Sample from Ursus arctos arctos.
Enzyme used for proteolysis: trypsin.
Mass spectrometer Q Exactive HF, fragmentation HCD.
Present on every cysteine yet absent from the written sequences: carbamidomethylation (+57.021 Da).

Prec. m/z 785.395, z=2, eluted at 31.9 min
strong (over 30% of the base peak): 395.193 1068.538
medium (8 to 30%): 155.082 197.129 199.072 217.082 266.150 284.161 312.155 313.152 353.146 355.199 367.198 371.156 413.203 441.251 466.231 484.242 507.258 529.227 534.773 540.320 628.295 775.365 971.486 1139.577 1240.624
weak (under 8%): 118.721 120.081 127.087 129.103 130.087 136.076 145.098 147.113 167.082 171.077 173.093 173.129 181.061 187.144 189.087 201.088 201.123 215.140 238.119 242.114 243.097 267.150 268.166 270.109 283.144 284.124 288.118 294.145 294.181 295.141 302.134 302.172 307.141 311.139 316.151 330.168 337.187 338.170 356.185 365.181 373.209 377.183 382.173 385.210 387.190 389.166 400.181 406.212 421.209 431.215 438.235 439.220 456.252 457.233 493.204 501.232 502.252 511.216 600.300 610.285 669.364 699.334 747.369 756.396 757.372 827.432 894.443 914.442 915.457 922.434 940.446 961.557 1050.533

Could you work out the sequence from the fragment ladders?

The precursor appears at m/z 785.395 with charge 2+; its neutral mass is 1568.775 Da.

From a start of water plus a proton (19.018), the y ions read from the C-terminal end:
y1 147.113: +128.095 = K
y2 294.181: +147.068 = F
y3 441.251: +147.070 = F
y4 540.320: +99.069 = V
y5 669.364: +129.044 = E
y6 756.396: +87.032 = S
y7 827.432: +71.036 = A
y9 971.486: +144.054 = possibly G + S
y10 1068.538: +97.052 = P
y11 1139.577: +71.039 = A
y12 1240.624: +101.047 = T
End of the y ladder to MH+: 329.16 = a gap of unknown composition

The b ions, taken from the N-terminus, build up from a proton (1.007):
b2 217.082: +216.075 = possibly D + T, or E + S
b3 330.168: +113.086 = L/I
b4 431.215: +101.047 = T
b5 502.252: +71.037 = A

These steps get as far as <216.075>LTAP<144.054>ASEVFFK, leaving the gaps open. L = Leu or Ile.

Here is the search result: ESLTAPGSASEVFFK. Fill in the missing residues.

216.075: ES, 216.075 by calculation
144.054: GS, 144.053 by calculation
Calculated mass 1568.772 Da; observed 1568.775 Da.

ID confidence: 0.99
Interpreted peaks: 1068.538 y10 | 413.203 b4-H2O | 199.072 b2-H2O | 312.155 b3-H2O | 529.227 int(PGSASE) | 1139.577 y11 | 534.773 y10²⁺ | 217.082 b2 | 971.486 y9 | 197.129 int(LT-H2O) | 540.320 y4 | 484.242 b5-H2O | 441.251 y3 | 313.152 int(APGS) | 1240.624 y12 | 155.082 int(PG) | 173.129 int(SL-CO) | 756.396 y6 | 294.181 y2 | 173.093 int(TA) | 215.140 int(LT) | 120.081 imm(F) | 201.123 int(SL) | 669.364 y5 | 1050.533 y10-H2O | 129.103 y1-H2O | 431.215 b4 | 827.432 y7 | 302.172 a3 | 242.114 int(PGS) | 502.252 b5 | 147.113 y1 | 330.168 b3 | 288.118 int(ASE) | 189.087 a2 | 187.144 int(LT-CO) | 400.181 int(PGSAS) | 270.109 int(ASE-H2O) | 145.098 int(TA-CO) | 373.209 int(SLTA) | 316.151 int(SEV) | 130.087 y1-NH3 | 127.087 int(PG-CO) | 387.190 int(ASEV)